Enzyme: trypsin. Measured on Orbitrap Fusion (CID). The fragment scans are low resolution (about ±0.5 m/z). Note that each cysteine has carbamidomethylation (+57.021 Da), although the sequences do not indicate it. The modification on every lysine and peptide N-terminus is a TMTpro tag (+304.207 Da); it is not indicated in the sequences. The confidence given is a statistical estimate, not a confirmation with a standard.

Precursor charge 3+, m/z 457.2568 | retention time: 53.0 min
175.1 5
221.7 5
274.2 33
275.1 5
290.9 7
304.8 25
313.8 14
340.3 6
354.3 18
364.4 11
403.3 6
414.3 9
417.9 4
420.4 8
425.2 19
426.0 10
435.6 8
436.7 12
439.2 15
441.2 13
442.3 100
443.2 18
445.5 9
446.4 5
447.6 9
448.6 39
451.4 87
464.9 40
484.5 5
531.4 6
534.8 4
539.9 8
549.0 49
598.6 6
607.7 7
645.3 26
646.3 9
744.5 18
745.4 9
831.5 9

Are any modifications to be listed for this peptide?
None.

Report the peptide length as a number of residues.
It contains 9 residues.

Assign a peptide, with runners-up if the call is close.
HPSVNQEVR
Probability correct: 99%

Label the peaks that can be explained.
442.3 b1
451.4 precursor-H2O^3+
549.0 b7^2+
464.9 y8^2+
274.2 y2
645.3 y5
443.2 b1 iso1
744.5 y6
354.3 b4-H2O^2+
313.8 b3^2+
831.5 y7
414.3 a1
745.4 y6 iso1
646.3 y5 iso1
420.4 b5^2+
539.9 b7-H2O^2+
531.4 y4
403.3 y3
598.6 b8^2+
175.1 y1
221.7 b1^2+
484.5 b6^2+